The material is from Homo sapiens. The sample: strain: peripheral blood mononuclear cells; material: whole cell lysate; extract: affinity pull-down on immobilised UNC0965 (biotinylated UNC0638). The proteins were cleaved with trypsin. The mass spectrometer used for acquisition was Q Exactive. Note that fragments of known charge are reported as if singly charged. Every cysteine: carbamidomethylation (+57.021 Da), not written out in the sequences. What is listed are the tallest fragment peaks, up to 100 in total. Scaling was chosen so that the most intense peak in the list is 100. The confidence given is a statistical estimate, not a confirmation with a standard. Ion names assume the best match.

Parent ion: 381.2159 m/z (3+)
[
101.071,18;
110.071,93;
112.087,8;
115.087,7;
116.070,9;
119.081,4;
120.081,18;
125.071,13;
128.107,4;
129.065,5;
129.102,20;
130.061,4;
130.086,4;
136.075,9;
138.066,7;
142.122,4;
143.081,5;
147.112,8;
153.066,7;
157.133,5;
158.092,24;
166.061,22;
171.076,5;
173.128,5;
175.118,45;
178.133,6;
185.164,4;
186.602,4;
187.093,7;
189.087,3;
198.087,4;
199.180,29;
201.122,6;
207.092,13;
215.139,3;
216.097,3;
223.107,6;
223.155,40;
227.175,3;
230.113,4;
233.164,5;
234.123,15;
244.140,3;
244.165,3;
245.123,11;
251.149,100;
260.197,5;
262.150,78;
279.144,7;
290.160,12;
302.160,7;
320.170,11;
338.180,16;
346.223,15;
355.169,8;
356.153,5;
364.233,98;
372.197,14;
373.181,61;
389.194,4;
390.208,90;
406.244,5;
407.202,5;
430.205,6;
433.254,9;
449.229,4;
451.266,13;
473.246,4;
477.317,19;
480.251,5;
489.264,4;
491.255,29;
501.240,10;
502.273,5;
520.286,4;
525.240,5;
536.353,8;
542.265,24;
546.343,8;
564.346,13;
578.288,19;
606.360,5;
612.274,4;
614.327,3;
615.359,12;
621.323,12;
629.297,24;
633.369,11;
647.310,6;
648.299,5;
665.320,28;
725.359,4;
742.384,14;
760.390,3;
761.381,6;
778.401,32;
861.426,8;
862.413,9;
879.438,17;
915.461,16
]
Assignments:
251.149  IH internal
364.233  b3
110.071  Imm-H
390.208  y3
262.150  y2
373.181  y3-NH3
175.118  y1
223.155  IH-CO internal
778.401  y7
491.255  y4
199.180  a2
665.320  y6
158.092  y1-NH3
477.317  b4
578.288  y5
101.071  Imm-Q
915.461  y8
338.180  HLS internal
346.223  b3-H2O
372.197  y3-H2O
564.346  b5
451.266  IHLS internal
633.369  b6-H2O
320.170  HLS-H2O internal
245.123  y2-NH3
546.343  b5-H2O
112.087  Imm-R-NH3
536.353  a5
187.093  y3-NH3++
647.310  y6-H2O
201.122  LS internal
761.381  y7-NH3
171.076  ST-H2O internal
173.128  LS-CO internal
473.246  y4-H2O
198.087  QS-H2O internal
449.229  y8-H2O++
186.602  y3-H2O++
230.113  TQ internal
760.390  y7-H2O
227.175  b2
216.097  QS internal
189.087  ST internal
244.140  y2-H2O
First choice: LIHLSSTQSR
Confidence: firm
Precursor error: +0.7 ppm
Matched intensity: 69%
Organism: Homo sapiens